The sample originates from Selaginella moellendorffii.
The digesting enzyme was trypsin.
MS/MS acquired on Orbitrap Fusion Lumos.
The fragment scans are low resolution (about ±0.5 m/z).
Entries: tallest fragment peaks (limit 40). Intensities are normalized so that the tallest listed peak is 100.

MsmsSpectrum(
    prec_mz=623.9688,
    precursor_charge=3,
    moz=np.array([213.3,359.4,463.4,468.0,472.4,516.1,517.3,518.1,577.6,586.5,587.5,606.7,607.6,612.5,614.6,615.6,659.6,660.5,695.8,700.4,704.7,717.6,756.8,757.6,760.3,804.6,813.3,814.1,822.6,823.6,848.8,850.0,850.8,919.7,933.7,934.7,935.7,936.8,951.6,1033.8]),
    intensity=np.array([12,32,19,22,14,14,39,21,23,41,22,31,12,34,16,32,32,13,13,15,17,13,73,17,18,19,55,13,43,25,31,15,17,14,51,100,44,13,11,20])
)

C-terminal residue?
Arginine, symbol R.

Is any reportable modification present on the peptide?
None.

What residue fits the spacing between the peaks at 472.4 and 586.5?
With a residue mass of 114.0, asparagine (N) matches the gap of 114.1.

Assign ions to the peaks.
359.4 = y3+ | 472.4 = y4+ | 586.5 = y5+ | 717.6 = y6+ | 804.6 = y7+ | 919.7 = y8+ | 606.7 = y10++ | 704.7 = y12++ | 463.4 = b3+ | 659.6 = b5+ | 822.6 = b6+ | 951.6 = b7+ | 577.6 = b9++ | 756.8 = b12++ | 813.3 = b13++ | 848.8 = b14++ | 516.1 = y9-H2O++ | 660.5 = b5+ isotope | 823.6 = b6+ isotope

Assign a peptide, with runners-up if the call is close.
FWEPVYEDSMNLIAR (confidence 99%)